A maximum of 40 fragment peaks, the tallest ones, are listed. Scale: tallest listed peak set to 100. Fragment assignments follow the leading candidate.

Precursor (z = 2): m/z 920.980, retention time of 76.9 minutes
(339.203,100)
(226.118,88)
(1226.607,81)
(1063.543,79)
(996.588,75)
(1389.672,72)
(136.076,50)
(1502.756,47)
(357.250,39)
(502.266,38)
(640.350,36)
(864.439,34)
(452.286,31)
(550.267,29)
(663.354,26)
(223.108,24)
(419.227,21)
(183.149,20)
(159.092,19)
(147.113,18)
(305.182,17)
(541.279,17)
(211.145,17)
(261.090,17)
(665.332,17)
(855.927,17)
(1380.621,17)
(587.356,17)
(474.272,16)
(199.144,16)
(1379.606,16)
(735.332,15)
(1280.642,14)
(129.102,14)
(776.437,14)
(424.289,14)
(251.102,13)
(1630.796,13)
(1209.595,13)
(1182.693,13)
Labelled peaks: 129.102: y1-H2O, 136.076: immonium Y, 147.113: y1, 183.149: a2, 211.145: b2, 226.118: int PQ, 305.182: y3, 339.203: b3, 419.227: y4, 424.289: a4, 452.286: b4, 502.266: int PQLY, 550.267: y5, 663.354: y6, 665.332: int PQLYY, 776.437: y7, 855.927: y15-NH3^2, 864.439: y15^2, 1063.543: y10, 1209.595: y11-NH3, 1226.607: y11, 1389.672: y12, 1502.756: y13
Candidate sequences:
1. IPQLYYGTEILMNGTK - 99%
Modified residues: none | Chemical formula: C84H133N19O25S | Monoisotopic mass: 1839.9441 Da | Matched intensity: 69% | Bond coverage: 12 of 15 | From protein: Putative glycosyl hydrolase, family 13 (PBR_0338, D8DXY9) | Location: 488-503 | Residues whose order the peaks leave open: G7-E9, G14-T15

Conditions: Sample: Segatella baroniae B14. The sample: strain: B14; material: cells; medium: M2-B. Protease: trypsin. These are HCD spectra acquired on Q Exactive HF.